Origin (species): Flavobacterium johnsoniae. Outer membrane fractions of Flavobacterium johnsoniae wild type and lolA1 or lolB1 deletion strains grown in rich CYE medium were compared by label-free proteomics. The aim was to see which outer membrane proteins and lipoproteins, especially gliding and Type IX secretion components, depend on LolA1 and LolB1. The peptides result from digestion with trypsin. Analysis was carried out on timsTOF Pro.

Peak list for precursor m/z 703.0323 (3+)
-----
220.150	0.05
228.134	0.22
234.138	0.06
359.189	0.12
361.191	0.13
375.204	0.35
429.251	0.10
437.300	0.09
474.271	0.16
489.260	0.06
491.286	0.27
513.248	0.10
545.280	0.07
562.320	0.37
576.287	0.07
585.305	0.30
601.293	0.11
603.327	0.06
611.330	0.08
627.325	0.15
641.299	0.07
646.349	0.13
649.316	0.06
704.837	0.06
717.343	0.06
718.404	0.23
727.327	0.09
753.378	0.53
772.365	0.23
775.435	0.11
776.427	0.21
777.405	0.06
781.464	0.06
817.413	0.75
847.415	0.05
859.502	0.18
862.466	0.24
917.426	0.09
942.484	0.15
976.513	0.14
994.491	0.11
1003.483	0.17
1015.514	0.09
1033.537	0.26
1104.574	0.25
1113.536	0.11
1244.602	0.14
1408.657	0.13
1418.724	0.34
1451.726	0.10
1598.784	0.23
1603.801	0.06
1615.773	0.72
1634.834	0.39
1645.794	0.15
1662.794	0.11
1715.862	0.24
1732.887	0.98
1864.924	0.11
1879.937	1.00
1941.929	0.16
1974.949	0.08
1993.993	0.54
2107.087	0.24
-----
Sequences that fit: {"INFVQSEK[Carbamidomethyl]AGNSGGVATGVSK": 0.65, "INFVQSE[Carbamidomethyl]KAGNSGGVATGVSK": 0.05, "none of these": 0.30}
Positional isomers that this scan does not fully resolve.
Measured neutral mass: 2106.075 Da
Matched peaks, taking the likeliest candidate:
* 228.134 = b2
* 361.191 = internal NFV
* 375.204 = b3
* 474.271 = b4
* 491.286 = y5
* 562.320 = y6
* 585.305 = b5-NH3
* 627.325 = y19(3+)
* 718.404 = y8
* 753.378 = y16(2+)
* 775.435 = y9
* 817.413 = y17(2+)
* 862.466 = y10
* 976.513 = y11
* 1015.514 = y12-H2O
* 1033.537 = y12
* 1104.574 = y13
* 1418.724 = y15
* 1598.784 = b16-H2O
* 1715.862 = y18-NH3
* 1732.887 = y18
* 1879.937 = y19
* 1993.993 = y20
* 2107.087 = parent